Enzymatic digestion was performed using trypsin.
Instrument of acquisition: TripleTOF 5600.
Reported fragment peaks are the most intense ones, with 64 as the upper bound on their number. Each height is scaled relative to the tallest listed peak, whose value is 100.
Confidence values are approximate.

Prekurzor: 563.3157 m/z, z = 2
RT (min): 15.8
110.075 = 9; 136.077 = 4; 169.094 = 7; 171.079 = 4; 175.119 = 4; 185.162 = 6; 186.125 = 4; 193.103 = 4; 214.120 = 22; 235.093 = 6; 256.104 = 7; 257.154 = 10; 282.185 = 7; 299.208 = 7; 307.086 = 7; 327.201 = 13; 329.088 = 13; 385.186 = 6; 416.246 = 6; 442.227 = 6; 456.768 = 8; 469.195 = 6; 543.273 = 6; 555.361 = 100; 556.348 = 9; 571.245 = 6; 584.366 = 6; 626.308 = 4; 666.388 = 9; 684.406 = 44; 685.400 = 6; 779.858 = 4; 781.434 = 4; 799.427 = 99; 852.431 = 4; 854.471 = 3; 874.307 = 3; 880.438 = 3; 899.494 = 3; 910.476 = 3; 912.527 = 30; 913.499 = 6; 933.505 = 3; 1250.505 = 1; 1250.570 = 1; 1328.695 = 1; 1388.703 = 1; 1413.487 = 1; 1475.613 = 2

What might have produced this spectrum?
1) GGVIDEPALVR 99%

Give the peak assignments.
{"y1": 175.119, "a3": 186.125, "b3": 214.120, "a4": 299.208, "b4": 327.201, "b5": 442.227, "y8²⁺": 456.768, "y5": 555.361, "y6-H2O": 666.388, "y6": 684.406, "y7-H2O": 781.434, "y7": 799.427, "b9": 852.431, "y8": 912.527, "b10-H2O": 933.505}

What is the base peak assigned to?
Identity of m/z 555.361: y5 - the last 5 residues (PALVR), charge 1+.

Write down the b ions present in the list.
b3, b4, b5 and b9.

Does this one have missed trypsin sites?
No.